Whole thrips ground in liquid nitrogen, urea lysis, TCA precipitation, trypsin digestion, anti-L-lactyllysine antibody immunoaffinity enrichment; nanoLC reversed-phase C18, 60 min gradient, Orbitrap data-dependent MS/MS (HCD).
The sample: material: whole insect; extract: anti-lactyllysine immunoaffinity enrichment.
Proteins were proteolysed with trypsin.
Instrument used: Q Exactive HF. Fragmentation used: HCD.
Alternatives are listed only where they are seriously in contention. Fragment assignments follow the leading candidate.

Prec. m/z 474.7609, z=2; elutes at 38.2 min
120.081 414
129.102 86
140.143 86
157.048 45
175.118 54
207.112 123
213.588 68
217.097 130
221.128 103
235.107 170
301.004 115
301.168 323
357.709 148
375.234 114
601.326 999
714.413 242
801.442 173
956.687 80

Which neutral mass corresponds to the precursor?
It comes to 947.507 Da, via (m/z − 1.00728) × 2.

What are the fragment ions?
120.081: immonium F, 175.118: y1+, 207.112: a2+, 217.097: b2-H2O+, 235.107: b2+, 301.168: y4++, 357.709: y5++, 375.234: y2+, 601.326: y4+, 714.413: y5+, 801.442: y6+

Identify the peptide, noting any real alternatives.
FSLPEK[Lactyl]R
Assignment confidence: 90%
Competing matches: nothing close

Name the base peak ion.
m/z 601.326 is due to y4+, that is, the last 4 residues (PEKR), charge 1+.

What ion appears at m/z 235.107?
m/z 235.107 is assigned as b2+, that is, the first 2 residues (FS), charge 1+.